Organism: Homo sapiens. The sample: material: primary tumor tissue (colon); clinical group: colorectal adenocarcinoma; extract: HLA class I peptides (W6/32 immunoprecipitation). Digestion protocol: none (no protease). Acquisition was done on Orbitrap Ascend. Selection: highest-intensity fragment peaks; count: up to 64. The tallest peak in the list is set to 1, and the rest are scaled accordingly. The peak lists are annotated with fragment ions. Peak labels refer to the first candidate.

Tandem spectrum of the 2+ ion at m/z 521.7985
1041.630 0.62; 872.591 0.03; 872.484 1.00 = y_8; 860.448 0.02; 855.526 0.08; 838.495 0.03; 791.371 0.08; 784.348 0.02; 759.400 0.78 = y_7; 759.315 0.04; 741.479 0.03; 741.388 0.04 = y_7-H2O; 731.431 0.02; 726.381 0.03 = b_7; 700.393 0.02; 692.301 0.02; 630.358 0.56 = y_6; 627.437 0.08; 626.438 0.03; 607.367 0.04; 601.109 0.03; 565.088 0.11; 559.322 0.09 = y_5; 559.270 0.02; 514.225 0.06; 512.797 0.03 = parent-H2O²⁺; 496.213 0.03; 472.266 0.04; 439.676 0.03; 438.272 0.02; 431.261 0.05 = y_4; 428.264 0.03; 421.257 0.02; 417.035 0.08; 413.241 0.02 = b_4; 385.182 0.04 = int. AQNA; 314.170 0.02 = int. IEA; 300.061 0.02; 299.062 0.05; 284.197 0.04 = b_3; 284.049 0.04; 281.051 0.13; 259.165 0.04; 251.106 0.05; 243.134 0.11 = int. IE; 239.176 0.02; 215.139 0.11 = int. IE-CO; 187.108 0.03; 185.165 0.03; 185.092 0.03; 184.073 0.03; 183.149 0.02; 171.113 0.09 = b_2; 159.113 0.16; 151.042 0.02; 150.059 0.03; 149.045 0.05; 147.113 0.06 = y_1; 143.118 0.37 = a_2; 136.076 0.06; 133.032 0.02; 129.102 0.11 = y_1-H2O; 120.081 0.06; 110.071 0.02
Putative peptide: AVIEAQNAVK
Est. probability: 0.99
Other candidates: n/a
Chemical formula: C45H79N13O15 | Calculated monoisotopic mass: 1041.5819 Da | Precursor mass error: +0.6 ppm | Backbone bonds with an ion: 7 of 9 | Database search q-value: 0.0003 | Neutral mass: 1041.582 Da